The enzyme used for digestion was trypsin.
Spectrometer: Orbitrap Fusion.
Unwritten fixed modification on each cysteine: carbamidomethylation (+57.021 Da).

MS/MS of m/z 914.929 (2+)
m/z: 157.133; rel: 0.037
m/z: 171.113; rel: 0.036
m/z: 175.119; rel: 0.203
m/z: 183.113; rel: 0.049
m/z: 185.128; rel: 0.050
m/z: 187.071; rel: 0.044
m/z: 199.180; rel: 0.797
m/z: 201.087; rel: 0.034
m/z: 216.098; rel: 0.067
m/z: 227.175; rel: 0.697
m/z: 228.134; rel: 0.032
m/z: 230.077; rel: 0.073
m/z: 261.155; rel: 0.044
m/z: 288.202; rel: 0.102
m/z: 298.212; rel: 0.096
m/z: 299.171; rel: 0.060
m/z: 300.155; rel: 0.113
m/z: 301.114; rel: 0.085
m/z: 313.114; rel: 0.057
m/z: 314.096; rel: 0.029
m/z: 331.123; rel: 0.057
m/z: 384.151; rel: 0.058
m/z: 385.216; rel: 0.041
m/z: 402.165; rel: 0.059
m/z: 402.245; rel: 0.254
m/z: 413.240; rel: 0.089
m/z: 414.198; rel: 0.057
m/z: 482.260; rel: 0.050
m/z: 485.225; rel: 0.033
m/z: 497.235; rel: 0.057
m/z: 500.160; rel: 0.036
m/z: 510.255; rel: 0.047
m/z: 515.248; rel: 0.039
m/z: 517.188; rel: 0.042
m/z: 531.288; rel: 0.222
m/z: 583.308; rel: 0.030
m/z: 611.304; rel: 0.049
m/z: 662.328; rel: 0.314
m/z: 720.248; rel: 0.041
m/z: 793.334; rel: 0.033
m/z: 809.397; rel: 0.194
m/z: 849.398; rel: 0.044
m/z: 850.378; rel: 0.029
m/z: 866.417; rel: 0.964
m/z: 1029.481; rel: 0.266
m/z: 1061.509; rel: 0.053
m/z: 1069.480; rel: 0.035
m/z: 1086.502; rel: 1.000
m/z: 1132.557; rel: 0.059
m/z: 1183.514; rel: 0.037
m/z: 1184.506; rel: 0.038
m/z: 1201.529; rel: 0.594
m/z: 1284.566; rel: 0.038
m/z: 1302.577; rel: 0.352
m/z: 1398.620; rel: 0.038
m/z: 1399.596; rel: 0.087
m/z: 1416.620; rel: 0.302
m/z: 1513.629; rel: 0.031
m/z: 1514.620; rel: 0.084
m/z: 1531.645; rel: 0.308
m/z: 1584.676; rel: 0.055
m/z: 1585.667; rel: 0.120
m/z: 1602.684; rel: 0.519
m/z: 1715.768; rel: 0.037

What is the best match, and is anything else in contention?
- ILADNTDGYGFMENLR 0.99

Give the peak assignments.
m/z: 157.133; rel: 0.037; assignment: internal-LA-CO
m/z: 171.113; rel: 0.036; assignment: ?
m/z: 175.119; rel: 0.203; assignment: y1
m/z: 183.113; rel: 0.049; assignment: ?
m/z: 185.128; rel: 0.050; assignment: internal-LA
m/z: 187.071; rel: 0.044; assignment: internal-AD
m/z: 199.180; rel: 0.797; assignment: a2
m/z: 201.087; rel: 0.034; assignment: ?
m/z: 216.098; rel: 0.067; assignment: internal-NT
m/z: 227.175; rel: 0.697; assignment: b2
m/z: 228.134; rel: 0.032; assignment: internal-NL
m/z: 230.077; rel: 0.073; assignment: internal-DN
m/z: 261.155; rel: 0.044; assignment: ?
m/z: 288.202; rel: 0.102; assignment: y2
m/z: 298.212; rel: 0.096; assignment: b3
m/z: 299.171; rel: 0.060; assignment: ?
m/z: 300.155; rel: 0.113; assignment: internal-LAD
m/z: 301.114; rel: 0.085; assignment: internal-ADN
m/z: 313.114; rel: 0.057; assignment: internal-DNT-H2O
m/z: 314.096; rel: 0.029; assignment: ?
m/z: 331.123; rel: 0.057; assignment: internal-DNT
m/z: 384.151; rel: 0.058; assignment: ?
m/z: 385.216; rel: 0.041; assignment: y3-NH3
m/z: 402.165; rel: 0.059; assignment: ?
m/z: 402.245; rel: 0.254; assignment: y3
m/z: 413.240; rel: 0.089; assignment: b4
m/z: 414.198; rel: 0.057; assignment: internal-LADN
m/z: 482.260; rel: 0.050; assignment: ?
m/z: 485.225; rel: 0.033; assignment: ?
m/z: 497.235; rel: 0.057; assignment: ?
m/z: 500.160; rel: 0.036; assignment: ?
m/z: 510.255; rel: 0.047; assignment: b5-NH3
m/z: 515.248; rel: 0.039; assignment: y8++
m/z: 517.188; rel: 0.042; assignment: ?
m/z: 531.288; rel: 0.222; assignment: y4
m/z: 583.308; rel: 0.030; assignment: ?
m/z: 611.304; rel: 0.049; assignment: b6-NH3
m/z: 662.328; rel: 0.314; assignment: y5
m/z: 720.248; rel: 0.041; assignment: ?
m/z: 793.334; rel: 0.033; assignment: y14-NH3++
m/z: 809.397; rel: 0.194; assignment: y6
m/z: 849.398; rel: 0.044; assignment: y7-NH3
m/z: 850.378; rel: 0.029; assignment: ?
m/z: 866.417; rel: 0.964; assignment: y7
m/z: 1029.481; rel: 0.266; assignment: y8
m/z: 1061.509; rel: 0.053; assignment: ?
m/z: 1069.480; rel: 0.035; assignment: y9-NH3
m/z: 1086.502; rel: 1.000; assignment: y9
m/z: 1132.557; rel: 0.059; assignment: ?
m/z: 1183.514; rel: 0.037; assignment: y10-H2O
m/z: 1184.506; rel: 0.038; assignment: y10-NH3
m/z: 1201.529; rel: 0.594; assignment: y10
m/z: 1284.566; rel: 0.038; assignment: y11-H2O
m/z: 1302.577; rel: 0.352; assignment: y11
m/z: 1398.620; rel: 0.038; assignment: y12-H2O
m/z: 1399.596; rel: 0.087; assignment: y12-NH3
m/z: 1416.620; rel: 0.302; assignment: y12
m/z: 1513.629; rel: 0.031; assignment: y13-H2O
m/z: 1514.620; rel: 0.084; assignment: y13-NH3
m/z: 1531.645; rel: 0.308; assignment: y13
m/z: 1584.676; rel: 0.055; assignment: y14-H2O
m/z: 1585.667; rel: 0.120; assignment: y14-NH3
m/z: 1602.684; rel: 0.519; assignment: y14
m/z: 1715.768; rel: 0.037; assignment: y15

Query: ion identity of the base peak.
At m/z 1086.502: y9, corresponding to the last 9 residues (GYGFMENLR), charge 1+.

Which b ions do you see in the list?
b2, b3 and b4.